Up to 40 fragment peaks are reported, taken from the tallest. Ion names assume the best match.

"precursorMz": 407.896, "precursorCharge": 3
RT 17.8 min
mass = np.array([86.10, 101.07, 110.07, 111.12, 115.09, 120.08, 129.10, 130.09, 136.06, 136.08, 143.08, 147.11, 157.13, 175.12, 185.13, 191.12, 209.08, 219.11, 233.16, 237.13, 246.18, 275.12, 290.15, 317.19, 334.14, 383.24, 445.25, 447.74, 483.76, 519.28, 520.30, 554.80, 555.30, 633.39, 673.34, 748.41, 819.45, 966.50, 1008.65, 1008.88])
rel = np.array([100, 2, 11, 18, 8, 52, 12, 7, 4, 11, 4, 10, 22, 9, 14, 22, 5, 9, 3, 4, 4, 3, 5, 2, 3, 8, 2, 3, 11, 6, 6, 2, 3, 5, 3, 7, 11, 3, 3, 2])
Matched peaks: y1 147.11, y2 246.18, y3 383.24, y4 520.30, y5 633.39, y5++ 317.19, y6 748.41, y7 819.45, y8 966.50, y8++ 483.76, y9++ 519.28, y10++ 554.80, b2 185.13, y1-H2O 129.10, y1-NH3 130.09, a2 157.13, internal AA-CO 115.09, internal AA 143.08, internal AF-CO 191.12, internal AF 219.11, internal HV 237.13, internal HH 275.12, internal AAF 290.15, internal FAD 334.14, imm(L/I) 86.10, imm(H) 110.07, imm(F) 120.08, y10++ isotope 555.30
Putative IDs:
1) IAAFADLHHVK [secure]
PTMs: none | Molecular formula: C57H88N16O14 | Matched intensity: 85% | Backbone bonds with an ion: 10 of 10 | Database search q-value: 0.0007 | Protein: D-mannonate dehydratase CC0532 (CC_0532, Q9AAR4) | Location: 299-309 | Species: Caulobacter vibrioides | Measured neutral mass: 1220.666 Da | Residues whose order the peaks leave open: none

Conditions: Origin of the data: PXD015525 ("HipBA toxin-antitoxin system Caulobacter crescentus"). Organism of origin: Caulobacter vibrioides NA1000. Conditions of this sample: strain: NA1000; material: cells; genotype: wild type; time: exponential phase; medium: PYE; extract: SCX fraction, IMAC phosphopeptide enrichment. Digested with trypsin. The peptide ions were fragmented by HCD; the mass spectrometer was Q Exactive.